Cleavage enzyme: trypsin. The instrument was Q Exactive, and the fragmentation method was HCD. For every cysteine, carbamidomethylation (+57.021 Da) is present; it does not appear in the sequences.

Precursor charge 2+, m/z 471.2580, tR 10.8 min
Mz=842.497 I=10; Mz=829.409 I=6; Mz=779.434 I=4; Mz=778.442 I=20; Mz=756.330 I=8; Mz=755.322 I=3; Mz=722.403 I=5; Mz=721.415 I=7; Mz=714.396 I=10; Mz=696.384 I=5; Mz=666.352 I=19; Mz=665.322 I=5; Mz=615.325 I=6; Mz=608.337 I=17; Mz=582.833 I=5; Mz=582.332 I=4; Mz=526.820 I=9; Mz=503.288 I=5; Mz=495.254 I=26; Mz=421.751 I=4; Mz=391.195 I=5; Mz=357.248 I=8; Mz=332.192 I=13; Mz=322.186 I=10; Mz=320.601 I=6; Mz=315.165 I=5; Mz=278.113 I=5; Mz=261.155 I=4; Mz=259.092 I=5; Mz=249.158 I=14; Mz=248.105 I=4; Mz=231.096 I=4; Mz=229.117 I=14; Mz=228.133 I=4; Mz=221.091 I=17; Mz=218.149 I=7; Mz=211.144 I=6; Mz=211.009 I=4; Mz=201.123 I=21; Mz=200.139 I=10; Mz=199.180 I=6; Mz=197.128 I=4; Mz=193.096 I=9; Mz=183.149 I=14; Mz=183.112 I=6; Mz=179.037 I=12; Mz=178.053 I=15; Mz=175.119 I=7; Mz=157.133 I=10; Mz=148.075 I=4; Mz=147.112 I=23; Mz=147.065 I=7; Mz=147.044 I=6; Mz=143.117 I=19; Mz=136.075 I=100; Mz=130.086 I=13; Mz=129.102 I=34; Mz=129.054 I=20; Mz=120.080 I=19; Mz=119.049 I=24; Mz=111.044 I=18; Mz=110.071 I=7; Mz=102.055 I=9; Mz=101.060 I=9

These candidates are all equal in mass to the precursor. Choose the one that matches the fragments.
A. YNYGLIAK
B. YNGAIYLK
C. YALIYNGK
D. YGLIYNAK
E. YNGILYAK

YGLIYNAK, candidate D.

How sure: 99%
Matched peaks:
147.112,y1
218.149,y2
332.192,y3
495.254,y4
608.337,y5
721.415,y6
778.442,y7
221.091,b2
129.102,y1-H2O
130.086,y1-NH3
200.139,y2-H2O
201.123,y2-NH3
315.165,y3-NH3
193.096,a2
391.195,int(IYN)
136.075,Y immonium